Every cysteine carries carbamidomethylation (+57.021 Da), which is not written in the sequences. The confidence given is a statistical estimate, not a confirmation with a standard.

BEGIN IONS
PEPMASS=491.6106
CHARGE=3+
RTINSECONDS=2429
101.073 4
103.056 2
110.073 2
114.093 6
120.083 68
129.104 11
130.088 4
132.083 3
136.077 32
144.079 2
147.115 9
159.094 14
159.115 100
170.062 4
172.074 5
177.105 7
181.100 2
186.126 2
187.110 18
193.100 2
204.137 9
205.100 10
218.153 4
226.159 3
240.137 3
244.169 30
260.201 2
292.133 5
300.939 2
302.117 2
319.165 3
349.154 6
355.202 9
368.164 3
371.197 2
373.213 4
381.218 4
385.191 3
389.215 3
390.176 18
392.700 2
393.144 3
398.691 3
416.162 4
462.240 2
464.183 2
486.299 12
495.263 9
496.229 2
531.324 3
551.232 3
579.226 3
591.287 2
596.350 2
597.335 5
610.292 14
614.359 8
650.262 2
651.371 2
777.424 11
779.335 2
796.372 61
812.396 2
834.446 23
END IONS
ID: (carb)-QLVNHGHILVDGK
Confidence: 0.40
Other contenders: other (confidence 0.60)
Precursor neutral mass: 1471.810 Da
Interpreted peaks: 101.073 Q immonium, 110.073 H immonium, 129.104 y1-H2O+, 130.088 y1-NH3+, 144.079 a1+, 147.115 y1+, 172.074 b1+, 186.126 y2-H2O+, 187.110 y2-NH3+, 204.137 y2+, 319.165 y3+, 531.324 y5+, 812.396 b7-NH3+

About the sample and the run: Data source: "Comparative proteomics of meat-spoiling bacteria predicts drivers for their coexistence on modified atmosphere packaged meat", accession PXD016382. Experimental condition: material: bacterial cells; medium: meat simulation medium; time: exponential growth phase. Cleavage enzyme: trypsin. Spectra from Q Exactive HF-X, fragmentation method HCD.